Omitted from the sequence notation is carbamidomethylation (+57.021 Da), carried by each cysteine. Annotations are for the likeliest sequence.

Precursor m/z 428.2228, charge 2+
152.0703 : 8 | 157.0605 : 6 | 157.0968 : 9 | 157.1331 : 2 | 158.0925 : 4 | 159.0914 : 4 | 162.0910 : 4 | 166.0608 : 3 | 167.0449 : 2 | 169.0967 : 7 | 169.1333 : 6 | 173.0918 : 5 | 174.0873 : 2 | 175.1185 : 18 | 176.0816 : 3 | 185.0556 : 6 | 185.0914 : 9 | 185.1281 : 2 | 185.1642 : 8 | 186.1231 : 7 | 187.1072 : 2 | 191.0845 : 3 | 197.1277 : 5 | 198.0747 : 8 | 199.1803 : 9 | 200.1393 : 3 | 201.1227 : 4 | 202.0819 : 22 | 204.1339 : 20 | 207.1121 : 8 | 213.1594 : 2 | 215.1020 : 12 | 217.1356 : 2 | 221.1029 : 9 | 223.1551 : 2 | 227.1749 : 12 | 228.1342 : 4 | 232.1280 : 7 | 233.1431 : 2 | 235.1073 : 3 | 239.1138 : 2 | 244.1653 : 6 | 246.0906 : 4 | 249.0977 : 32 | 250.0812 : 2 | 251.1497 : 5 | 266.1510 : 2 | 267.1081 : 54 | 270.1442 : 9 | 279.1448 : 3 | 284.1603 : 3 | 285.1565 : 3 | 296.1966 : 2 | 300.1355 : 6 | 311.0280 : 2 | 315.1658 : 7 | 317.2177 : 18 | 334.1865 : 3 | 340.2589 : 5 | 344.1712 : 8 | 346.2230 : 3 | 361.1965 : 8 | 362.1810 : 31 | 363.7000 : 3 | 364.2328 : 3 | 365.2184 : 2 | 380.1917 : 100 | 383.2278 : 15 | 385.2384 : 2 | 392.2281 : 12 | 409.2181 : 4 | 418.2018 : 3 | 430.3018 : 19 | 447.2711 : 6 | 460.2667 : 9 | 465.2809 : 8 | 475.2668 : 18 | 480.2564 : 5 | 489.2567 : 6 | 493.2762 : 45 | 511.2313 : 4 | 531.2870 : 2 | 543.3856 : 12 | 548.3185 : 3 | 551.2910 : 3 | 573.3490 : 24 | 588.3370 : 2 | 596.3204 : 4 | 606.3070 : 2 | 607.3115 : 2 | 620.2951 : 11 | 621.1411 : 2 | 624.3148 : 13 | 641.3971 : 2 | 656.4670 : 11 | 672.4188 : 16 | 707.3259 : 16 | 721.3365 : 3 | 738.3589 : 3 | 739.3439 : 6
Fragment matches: 215.1020 [y2-NH3], 232.1280 [y2], 239.1138 [a2], 249.0977 [b2-H2O], 267.1081 [b2], 362.1810 [b3-H2O], 363.7000 [y6 2+], 364.2328 [int HLL], 380.1917 [b3], 465.2809 [a4], 475.2668 [b4-H2O], 493.2762 [b4], 596.3204 [a5], 606.3070 [b5-H2O], 624.3148 [b5], 721.3365 [b6-NH3], 738.3589 [b6]
Top candidate: EHLLMNV
How sure: near certain, 99%
Matched intensity: 39% | Bond coverage: 6 of 6 | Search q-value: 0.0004 | Source protein: Glutamine synthetase family protein (SPO1300, Q5LTW2) | Measured neutral mass: 854.431 Da | Order taken from the database: none

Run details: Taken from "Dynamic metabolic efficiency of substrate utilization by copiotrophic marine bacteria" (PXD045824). The study covers Alteromonas macleodii and Ruegeria pomeroyi DSS-3. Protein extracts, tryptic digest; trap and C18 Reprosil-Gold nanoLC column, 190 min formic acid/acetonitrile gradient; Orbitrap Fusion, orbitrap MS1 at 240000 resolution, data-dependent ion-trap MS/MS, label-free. Experimental condition: strain: DSS-3; material: cells; medium: acetate. The enzyme used for digestion was trypsin. The instrument used was Orbitrap Fusion.